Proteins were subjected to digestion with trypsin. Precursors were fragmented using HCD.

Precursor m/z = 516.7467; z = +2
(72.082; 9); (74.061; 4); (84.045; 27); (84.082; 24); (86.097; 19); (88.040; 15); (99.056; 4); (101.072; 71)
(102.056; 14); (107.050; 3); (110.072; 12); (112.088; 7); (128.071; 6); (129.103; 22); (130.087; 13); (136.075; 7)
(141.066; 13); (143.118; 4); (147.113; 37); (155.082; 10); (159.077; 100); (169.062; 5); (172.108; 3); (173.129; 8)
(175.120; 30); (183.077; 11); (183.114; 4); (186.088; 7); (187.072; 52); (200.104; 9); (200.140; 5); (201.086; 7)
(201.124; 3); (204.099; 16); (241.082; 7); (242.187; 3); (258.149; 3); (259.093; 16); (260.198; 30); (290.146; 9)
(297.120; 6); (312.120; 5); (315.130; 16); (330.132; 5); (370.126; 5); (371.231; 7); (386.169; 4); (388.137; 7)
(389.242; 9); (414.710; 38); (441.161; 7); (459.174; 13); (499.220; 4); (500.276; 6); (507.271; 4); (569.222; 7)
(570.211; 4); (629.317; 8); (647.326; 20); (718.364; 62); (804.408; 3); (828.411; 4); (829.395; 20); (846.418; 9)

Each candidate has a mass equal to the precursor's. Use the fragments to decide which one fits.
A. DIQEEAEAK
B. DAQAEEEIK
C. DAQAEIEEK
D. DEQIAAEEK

The answer is B, DAQAEEEIK. The b and y ions that match come to 1 for A, 9 for B, 7 for C and 1 for D.

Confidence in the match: 99%
Annotated peaks:
  84.045 Imm-E-H2O
  84.082 Imm-K-NH3
  86.097 Imm-L/I
  88.040 a1
  101.072 Imm-Q
  102.056 Imm-E
  129.103 y1-H2O
  130.087 y1-NH3
  147.113 y1
  159.077 a2
  169.062 b2-H2O
  172.108 internal AQ-CO
  183.077 internal AE-H2O
  187.072 b2
  200.104 internal AQ
  201.086 internal AE
  241.082 internal EE-H2O
  242.187 y2-H2O
  259.093 internal EE
  260.198 y2
  297.120 b3-H2O
  312.120 internal AEE-H2O
  315.130 b3
  330.132 internal AEE
  370.126 internal EEE-H2O
  371.231 y3-H2O
  386.169 b4
  388.137 internal EEE
  389.242 y3
  414.710 y7-H2O^2
  459.174 internal AEEE
  500.276 y4-H2O
  629.317 y5-H2O
  647.326 y5
  718.364 y6
  828.411 y7-H2O
  829.395 y7-NH3
  846.418 y7